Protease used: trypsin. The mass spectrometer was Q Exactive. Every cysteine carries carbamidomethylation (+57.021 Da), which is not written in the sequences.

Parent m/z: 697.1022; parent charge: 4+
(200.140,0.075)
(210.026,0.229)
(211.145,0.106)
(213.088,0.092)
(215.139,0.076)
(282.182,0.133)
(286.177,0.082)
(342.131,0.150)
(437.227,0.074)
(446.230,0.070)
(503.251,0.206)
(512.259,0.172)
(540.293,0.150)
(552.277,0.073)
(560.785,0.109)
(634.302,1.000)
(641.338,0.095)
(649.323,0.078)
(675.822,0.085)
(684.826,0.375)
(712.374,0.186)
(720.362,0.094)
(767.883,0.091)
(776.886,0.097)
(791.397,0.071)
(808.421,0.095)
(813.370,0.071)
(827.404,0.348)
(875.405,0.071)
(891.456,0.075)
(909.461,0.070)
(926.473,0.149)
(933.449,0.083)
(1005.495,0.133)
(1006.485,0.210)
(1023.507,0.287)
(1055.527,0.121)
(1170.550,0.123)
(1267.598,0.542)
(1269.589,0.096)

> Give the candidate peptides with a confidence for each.
QVAMHVAATNPLALTPDEVDATHVER - 0.99

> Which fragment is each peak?
  540.293 y4
  641.338 y5
  712.374 y6
  827.404 y7
  926.473 y8
  1055.527 y9
  1170.550 y10
  1267.598 y11
  634.302 y11++
  684.826 y12++
  776.886 y14++
  808.421 b8
  909.461 b9
  1023.507 b10
  512.259 b10++
  560.785 b11++
  675.822 y12-H2O++
  767.883 y14-H2O++
  649.323 b6-NH3
  791.397 b8-NH3
  891.456 b9-H2O
  446.230 b9-H2O++
  1005.495 b10-H2O
  1006.485 b10-NH3
  503.251 b10-H2O++
  552.277 b11-NH3++
  200.140 a2
  211.145 internal PL
  213.088 internal PD
  215.139 internal LT
  282.182 internal PLA
  286.177 internal ALT
  342.131 internal PDE